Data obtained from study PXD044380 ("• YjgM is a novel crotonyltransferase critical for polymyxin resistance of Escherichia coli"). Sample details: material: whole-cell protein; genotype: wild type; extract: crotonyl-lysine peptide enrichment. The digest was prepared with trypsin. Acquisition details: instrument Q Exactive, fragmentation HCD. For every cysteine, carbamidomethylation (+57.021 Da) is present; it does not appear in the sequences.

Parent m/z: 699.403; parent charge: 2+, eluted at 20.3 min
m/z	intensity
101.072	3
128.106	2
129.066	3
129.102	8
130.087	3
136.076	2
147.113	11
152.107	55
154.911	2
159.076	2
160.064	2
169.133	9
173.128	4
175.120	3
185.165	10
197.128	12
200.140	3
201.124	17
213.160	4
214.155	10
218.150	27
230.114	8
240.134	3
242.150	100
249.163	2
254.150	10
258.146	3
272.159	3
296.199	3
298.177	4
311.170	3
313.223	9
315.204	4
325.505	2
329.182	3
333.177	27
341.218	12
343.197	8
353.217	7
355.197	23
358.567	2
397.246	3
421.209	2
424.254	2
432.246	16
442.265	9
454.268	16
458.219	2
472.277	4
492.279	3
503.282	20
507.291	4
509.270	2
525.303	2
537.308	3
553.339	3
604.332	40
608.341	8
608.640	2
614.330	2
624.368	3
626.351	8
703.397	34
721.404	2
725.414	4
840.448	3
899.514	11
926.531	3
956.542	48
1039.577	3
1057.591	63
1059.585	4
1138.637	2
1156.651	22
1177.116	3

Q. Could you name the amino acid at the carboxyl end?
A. It is lysine (K).

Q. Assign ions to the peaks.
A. 101.072: a(2) | 129.066: b(2) | 129.102: y(1)-H2O | 130.087: y(1)-NH3 | 147.113: y(1) | 159.076: internal TG | 185.165: internal IV-CO | 200.140: y(2)-H2O | 201.124: y(2)-NH3 | 213.160: internal IV | 214.155: a(3) | 218.150: y(2) | 240.134: internal VTG-H2O | 242.150: b(3) | 254.150: internal GK[Crotonyl] | 258.146: internal VTG | 272.159: internal VTA | 296.199: internal K[Crotonyl]V | 313.223: a(4) | 333.177: y(3) | 341.218: b(4) | 343.197: y(7)-H2O²⁺ | 353.217: internal GK[Crotonyl]V | 355.197: internal TGK[Crotonyl] | 397.246: internal K[Crotonyl]VT | 424.254: b(5)-H2O | 432.246: y(4) | 442.265: b(5) | 454.268: internal VTGK[Crotonyl] | 503.282: y(5) | 604.332: y(6) | 626.351: b(13)²⁺ | 703.397: y(7) | 899.514: y(8) | 956.542: y(9) | 1039.577: y(10)-H2O | 1057.591: y(10) | 1138.637: y(11)-H2O | 1156.651: y(11)

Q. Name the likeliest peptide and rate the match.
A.
#1 GAIVTGK[Crotonyl]VTAVDAK 99%

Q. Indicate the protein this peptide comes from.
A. Small ribosomal subunit protein bS1 (rpsA, P0AG69), residues 451 to 464.

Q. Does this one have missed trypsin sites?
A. Zero.

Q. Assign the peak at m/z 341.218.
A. The peak at m/z 341.218 is assigned to b(4), which represents the first 4 residues (GAIV), charge 1+.